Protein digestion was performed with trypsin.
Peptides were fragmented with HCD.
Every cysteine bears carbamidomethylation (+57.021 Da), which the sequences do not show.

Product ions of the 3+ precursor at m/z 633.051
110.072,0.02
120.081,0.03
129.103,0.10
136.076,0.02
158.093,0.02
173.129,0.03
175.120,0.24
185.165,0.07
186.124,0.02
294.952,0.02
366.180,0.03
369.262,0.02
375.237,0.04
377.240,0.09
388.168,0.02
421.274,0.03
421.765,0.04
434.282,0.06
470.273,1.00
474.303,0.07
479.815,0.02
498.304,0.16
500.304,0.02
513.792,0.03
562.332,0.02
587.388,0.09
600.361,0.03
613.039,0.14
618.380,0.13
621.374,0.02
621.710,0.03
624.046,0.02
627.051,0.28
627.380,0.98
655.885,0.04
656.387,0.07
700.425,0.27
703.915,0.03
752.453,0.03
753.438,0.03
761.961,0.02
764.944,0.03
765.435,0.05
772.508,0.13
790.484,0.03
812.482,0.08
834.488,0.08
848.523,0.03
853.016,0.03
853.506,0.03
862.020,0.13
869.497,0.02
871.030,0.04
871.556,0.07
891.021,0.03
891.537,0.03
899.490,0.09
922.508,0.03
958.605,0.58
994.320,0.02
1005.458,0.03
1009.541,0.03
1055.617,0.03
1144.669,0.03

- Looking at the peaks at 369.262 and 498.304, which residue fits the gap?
  Peak-to-peak difference 129.042; matches glutamate (E), residue mass 129.043.

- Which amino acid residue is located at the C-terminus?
  R, that is, arginine.

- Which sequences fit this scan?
  VIREVRADSVGKLVTVR (0.99)

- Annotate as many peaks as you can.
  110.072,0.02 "?"
120.081,0.03 "?"
129.103,0.10 "?"
136.076,0.02 "?"
158.093,0.02 "y1-NH3"
173.129,0.03 "?"
175.120,0.24 "y1"
185.165,0.07 "a2"
186.124,0.02 "GK internal"
294.952,0.02 "?"
366.180,0.03 "?"
369.262,0.02 "b3"
375.237,0.04 "y3"
377.240,0.09 "b6++"
388.168,0.02 "?"
421.274,0.03 "?"
421.765,0.04 "?"
434.282,0.06 "?"
470.273,1.00 "b8++"
474.303,0.07 "y4"
479.815,0.02 "?"
498.304,0.16 "b4"
500.304,0.02 "?"
513.792,0.03 "b9++"
562.332,0.02 "y15+++"
587.388,0.09 "y5"
600.361,0.03 "?"
613.039,0.14 "?"
618.380,0.13 "?"
621.374,0.02 "?"
621.710,0.03 "?"
624.046,0.02 "?"
627.051,0.28 "prec-H2O+++"
627.380,0.98 "prec-NH3+++"
655.885,0.04 "b12++"
656.387,0.07 "?"
700.425,0.27 "y13++"
703.915,0.03 "b13-NH3++"
752.453,0.03 "?"
753.438,0.03 "b14-NH3++"
761.961,0.02 "b14++"
764.944,0.03 "y14++"
765.435,0.05 "?"
772.508,0.13 "y7"
790.484,0.03 "?"
812.482,0.08 "b15++"
834.488,0.08 "y15-NH3++"
848.523,0.03 "?"
853.016,0.03 "b16-H2O++"
853.506,0.03 "b16-NH3++"
862.020,0.13 "b16++"
869.497,0.02 "?"
871.030,0.04 "?"
871.556,0.07 "?"
891.021,0.03 "y16-NH3++"
891.537,0.03 "?"
899.490,0.09 "?"
922.508,0.03 "b8-NH3"
958.605,0.58 "y9"
994.320,0.02 "?"
1005.458,0.03 "?"
1009.541,0.03 "b9-NH3"
1055.617,0.03 "y10-H2O"
1144.669,0.03 "y11"